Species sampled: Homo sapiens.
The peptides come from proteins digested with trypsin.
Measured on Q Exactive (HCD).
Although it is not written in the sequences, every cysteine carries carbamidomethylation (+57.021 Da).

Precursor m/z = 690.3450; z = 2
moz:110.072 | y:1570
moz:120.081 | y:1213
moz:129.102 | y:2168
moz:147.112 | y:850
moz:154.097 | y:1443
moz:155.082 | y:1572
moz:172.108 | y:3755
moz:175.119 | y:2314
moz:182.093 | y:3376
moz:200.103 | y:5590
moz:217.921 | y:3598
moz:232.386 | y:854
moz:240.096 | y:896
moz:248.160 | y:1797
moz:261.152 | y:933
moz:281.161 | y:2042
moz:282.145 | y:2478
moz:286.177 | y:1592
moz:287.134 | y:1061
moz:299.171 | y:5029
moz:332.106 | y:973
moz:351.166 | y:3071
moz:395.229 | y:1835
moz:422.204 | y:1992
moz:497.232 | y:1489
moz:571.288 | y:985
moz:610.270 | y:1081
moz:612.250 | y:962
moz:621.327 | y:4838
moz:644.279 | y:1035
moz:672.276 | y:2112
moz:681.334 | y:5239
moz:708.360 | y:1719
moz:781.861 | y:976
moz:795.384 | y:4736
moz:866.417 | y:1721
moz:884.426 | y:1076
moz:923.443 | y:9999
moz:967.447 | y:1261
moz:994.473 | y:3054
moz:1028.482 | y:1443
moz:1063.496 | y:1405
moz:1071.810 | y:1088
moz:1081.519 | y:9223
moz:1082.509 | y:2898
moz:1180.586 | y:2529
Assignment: QAVSAGASSPEFTK
Certainty: very high
Modified residues: none
Error: +1.9 ppm
Matched intensity: 69%
Bonds covered: 11 of 13
Protein match: Protein FAM98A (FAM98A, Q8NCA5)
Residues: 31-44
Species: Homo sapiens
Cleavage: one end was not made by the enzyme
Peak annotations:
923.443 y9
1081.519 y11
200.103 b2
681.334 parent-H2O++
299.171 b3
621.327 y5
795.384 y7
172.108 a2
182.093 b2-H2O
994.473 y10
1180.586 y12
282.145 b3-NH3
129.102 y1-H2O
281.161 b3-H2O
395.229 y3
248.160 y2
866.417 y8
708.360 y6
497.232 b6-NH3
1063.496 y11-H2O
967.447 b11-H2O
120.081 immonium F
287.134 int. SAGA
147.112 y1